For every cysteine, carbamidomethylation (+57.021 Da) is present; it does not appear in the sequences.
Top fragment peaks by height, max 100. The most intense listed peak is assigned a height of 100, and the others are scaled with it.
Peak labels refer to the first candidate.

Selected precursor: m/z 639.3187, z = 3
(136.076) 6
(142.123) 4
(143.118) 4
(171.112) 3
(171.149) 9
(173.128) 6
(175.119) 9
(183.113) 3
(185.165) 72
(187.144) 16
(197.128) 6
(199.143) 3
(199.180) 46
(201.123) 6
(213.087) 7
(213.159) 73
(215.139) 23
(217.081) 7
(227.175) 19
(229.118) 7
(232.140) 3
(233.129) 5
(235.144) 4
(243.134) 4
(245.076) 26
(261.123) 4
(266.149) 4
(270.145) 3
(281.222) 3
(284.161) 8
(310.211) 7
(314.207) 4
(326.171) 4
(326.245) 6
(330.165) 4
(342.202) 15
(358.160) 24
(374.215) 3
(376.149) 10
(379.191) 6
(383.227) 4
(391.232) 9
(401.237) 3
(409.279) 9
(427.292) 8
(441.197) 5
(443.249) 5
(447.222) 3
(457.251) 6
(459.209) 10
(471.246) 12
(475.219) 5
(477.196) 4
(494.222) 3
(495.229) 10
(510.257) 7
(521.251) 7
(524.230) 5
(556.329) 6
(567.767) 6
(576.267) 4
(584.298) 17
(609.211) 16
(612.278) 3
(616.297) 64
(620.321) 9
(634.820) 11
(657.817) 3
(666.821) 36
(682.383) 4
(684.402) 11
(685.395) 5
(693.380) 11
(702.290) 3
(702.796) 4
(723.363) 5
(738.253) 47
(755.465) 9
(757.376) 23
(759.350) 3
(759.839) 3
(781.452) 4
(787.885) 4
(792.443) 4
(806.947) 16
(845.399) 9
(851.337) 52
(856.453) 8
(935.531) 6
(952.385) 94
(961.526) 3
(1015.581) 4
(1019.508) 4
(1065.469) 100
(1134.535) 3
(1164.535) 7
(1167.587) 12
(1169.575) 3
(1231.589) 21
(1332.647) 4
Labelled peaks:
175.119	y1+
232.140	y2+
374.215	y4+
521.251	y5+
620.321	y6+
757.376	y7+
379.191	y7++
856.453	y8+
1019.508	y9+
510.257	y9++
1134.535	y10+
567.767	y10++
1231.589	y11+
616.297	y11++
1332.647	y12+
666.821	y12++
723.363	y13++
787.885	y14++
845.399	y15++
227.175	b2+
342.202	b3+
471.246	b4+
457.251	y5-CH4SO+
693.380	y7-CH4SO+
792.443	y8-CH4SO+
1167.587	y11-CH4SO+
584.298	y11-CH4SO++
634.820	y12-CH4SO++
657.817	y12-H2O++
199.180	a2+
314.207	a3+
443.249	a4+
358.160	int(LDE)
376.149	int(PDY)
459.209	int(DEIT)
475.219	int(PDYV)
477.196	int(TPDY)
612.278	int(PDYVH)
136.076	Imm-Y
Best hit: LLDEITPDYVHVM(+15.99)AAGR
Reliability: good, 90%
Modified residues: oxidation on M13
Monoisotopic mass: 1914.9509 Da
Error: -8.7 ppm
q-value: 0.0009
Neutral mass: 1914.934 Da
Order taken from the database: none

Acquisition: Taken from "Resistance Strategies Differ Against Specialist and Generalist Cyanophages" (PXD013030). Sample conditions: organism: Synechococcus; treatment: cyanophage infection. Proteolysis was carried out with trypsin. Mass spectrometer Q Exactive, fragmentation HCD.